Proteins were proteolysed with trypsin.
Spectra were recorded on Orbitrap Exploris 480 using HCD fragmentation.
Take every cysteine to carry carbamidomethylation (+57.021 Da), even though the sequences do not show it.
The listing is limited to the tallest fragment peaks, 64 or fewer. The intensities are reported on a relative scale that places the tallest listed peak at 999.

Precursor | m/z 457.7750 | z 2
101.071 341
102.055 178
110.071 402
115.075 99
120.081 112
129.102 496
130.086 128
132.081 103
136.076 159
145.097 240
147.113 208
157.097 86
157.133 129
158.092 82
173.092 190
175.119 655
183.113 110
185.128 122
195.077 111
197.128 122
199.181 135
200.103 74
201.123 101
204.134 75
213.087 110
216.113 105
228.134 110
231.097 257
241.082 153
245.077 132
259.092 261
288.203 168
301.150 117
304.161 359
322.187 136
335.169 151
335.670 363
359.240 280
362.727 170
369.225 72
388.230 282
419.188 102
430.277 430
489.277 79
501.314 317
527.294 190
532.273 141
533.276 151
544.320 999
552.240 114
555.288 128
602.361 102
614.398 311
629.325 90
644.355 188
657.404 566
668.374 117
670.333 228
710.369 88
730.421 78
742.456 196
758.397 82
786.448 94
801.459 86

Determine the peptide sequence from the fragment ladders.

Precursor m/z 457.7750, charge 2+, neutral mass 913.535 Da.

Starting from water plus a proton (19.018), the y series reads from the C-terminus:
y1 175.119: +156.101 = R
y 388.230: +213.111 = perhaps G + R, or N + V (order unknown)
y 501.314: +113.084 = L/I
y 614.398: +113.084 = L/I
y 742.456: +128.058 = Q
Taking the last y ion from MH+ leaves 172.09 = perhaps A + T (order unknown)

b series from the N-terminal end, starting value H+ (1.007):
b2 173.092: +172.085 = perhaps A + T (order unknown)
b3 301.150: +128.058 = Q

Reading, N- to C-terminus: [172.085]QLL[213.111]R (unresolved stretches are given as masses). I and L are not distinguished.

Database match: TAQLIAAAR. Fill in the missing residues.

- TA: calculated 172.085, observed 172.085
- AAA: calculated 213.111, observed 213.111
Total: 913.535 Da calculated, 913.535 Da from the precursor.

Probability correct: 90%
Other contenders: KELANAIR (confidence 5%)
Peak labels, taking the likeliest candidate: 175.119 y1; 101.071 imm Q; 501.314 y5; 614.398 y6; 388.230 y4; 145.097 a2; 742.456 y7; 173.092 b2; 301.150 b3; 158.092 y1-NH3
Further peaks fit a co-eluting peptide: EEINAALR, charge 2, m/z 458.25; its peaks: 259.092 b2; 288.203 y2; 359.240 y3; 430.277 y4; 544.320 y5; 657.404 y6; 786.448 y7